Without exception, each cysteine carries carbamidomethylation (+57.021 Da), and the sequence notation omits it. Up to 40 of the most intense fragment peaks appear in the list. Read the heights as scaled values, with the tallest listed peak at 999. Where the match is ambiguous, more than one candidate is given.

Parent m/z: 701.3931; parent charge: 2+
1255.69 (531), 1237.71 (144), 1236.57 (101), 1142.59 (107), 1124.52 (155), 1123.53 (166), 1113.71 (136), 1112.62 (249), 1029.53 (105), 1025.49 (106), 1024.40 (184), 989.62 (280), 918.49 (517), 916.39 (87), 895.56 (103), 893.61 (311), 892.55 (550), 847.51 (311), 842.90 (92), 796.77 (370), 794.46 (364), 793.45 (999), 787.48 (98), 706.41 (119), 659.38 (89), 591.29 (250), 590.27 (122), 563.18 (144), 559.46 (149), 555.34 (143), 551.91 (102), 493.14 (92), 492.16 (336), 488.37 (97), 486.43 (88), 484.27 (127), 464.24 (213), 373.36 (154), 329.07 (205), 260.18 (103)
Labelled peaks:
260.18 → y2
373.36 → y3
486.43 → y4
847.51 → y7
918.49 → y8
989.62 → y9
551.91 → y10++
484.27 → b5
555.34 → b6
916.39 → b9
1029.53 → b10
1142.59 → b11
1255.69 → b12
1237.71 → b12-H2O
Top candidate: GIELAACNSILIK
Chance of being right: 0.99
Competing matches: none
Chemical formula: C61H108N16O19S
Theoretical neutral mass: 1400.7697 Da
Mass error: +1.4 ppm
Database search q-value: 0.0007
Residues the ladder does not order: G1-E3, C7-S9

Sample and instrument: The analysed material came from Euglena gracilis. Recorded for this sample: strain: Z1; medium: Hutner's medium; material: flagellar fraction. Digestion was done with trypsin. The instrument was LTQ Orbitrap Velos, and the fragmentation method was CID. Expect fragment mass errors of up to 0.5 m/z.